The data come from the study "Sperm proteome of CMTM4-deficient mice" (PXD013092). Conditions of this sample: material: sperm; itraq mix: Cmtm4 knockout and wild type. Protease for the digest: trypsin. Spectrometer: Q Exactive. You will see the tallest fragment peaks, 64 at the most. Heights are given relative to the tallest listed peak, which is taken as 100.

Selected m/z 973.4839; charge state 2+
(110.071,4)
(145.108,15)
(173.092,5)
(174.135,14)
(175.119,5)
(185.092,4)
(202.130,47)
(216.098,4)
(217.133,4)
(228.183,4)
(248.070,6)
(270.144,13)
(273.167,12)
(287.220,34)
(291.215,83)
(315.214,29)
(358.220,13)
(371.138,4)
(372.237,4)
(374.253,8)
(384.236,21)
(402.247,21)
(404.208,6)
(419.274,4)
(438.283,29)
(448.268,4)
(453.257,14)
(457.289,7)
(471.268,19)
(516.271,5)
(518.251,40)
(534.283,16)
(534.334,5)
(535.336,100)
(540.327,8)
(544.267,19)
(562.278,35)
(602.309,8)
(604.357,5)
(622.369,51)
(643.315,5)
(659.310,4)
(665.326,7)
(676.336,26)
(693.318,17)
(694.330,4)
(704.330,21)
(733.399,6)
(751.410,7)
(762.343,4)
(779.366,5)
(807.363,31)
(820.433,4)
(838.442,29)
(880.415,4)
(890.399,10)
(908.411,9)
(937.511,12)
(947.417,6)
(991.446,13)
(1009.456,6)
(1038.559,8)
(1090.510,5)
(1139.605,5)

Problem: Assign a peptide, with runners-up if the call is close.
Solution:
* [+144.1021]-GISC[+57.0215]MNTTVSESPFK[+144.1021] - 99%

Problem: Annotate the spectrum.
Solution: tag ion (145.11); a1 (174.14); internal SP (185.09); b1 (202.13); internal NT (216.10); internal SC[+57.0215] (248.07); a2 (287.22); y1 (291.22); b2 (315.21); a3 (374.25); b3-H2O (384.24); b3 (402.25); y2 (438.28); a4 (534.28); y3 (535.34); b4-H2O (544.27); b4 (562.28); y4-H2O (604.36); y4 (622.37); a5 (665.33); b5 (693.32); y5-H2O (733.40); y5 (751.41); a6 (779.37); b6 (807.36); y6-H2O (820.43); y6 (838.44); a7 (880.42); b7-H2O (890.40); b7 (908.41); y7 (937.51); b8-H2O (991.45); b8 (1009.46); y8 (1038.56); b9-H2O (1090.51); y9 (1139.61)

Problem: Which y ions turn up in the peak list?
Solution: y1, y2, y3, y4, y5, y6, y7, y8 and y9.